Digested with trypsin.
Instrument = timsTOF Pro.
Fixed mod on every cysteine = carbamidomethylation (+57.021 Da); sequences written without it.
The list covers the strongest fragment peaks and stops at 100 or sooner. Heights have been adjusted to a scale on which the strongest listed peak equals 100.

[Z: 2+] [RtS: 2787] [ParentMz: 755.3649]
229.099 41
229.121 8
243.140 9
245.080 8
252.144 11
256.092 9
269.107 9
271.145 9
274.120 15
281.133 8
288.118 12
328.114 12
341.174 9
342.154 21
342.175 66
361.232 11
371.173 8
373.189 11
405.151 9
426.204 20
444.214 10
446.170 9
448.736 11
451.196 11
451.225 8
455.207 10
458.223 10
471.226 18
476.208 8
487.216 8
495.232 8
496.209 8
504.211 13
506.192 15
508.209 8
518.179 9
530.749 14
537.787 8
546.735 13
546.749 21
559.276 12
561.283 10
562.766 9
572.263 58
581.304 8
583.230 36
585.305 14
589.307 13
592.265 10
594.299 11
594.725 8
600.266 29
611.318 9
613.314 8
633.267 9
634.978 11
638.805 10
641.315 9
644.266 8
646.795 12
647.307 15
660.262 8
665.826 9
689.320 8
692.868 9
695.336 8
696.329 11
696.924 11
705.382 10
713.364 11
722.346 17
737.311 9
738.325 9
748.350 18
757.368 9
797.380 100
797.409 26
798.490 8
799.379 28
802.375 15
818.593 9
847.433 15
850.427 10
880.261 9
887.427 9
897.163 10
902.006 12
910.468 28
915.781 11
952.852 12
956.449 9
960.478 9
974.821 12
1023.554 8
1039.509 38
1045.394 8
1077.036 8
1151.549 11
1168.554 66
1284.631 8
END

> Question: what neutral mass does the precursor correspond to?
1508.715 Da, where the mass equals 2 times (m/z − 1.00728).

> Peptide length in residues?
12 amino acid residues.

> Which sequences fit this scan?
#1 NNIEEIPQDYFK	99%

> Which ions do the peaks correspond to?
342.18 = b3, 471.23 = b4, 504.21 = int PQDY, 572.26 = y4, 583.23 = b5-NH3, 600.27 = b5, 641.32 = y10^2+, 695.34 = b6-H2O, 696.33 = b6-NH3, 797.38 = y6, 910.47 = y7, 1039.51 = y8, 1168.55 = y9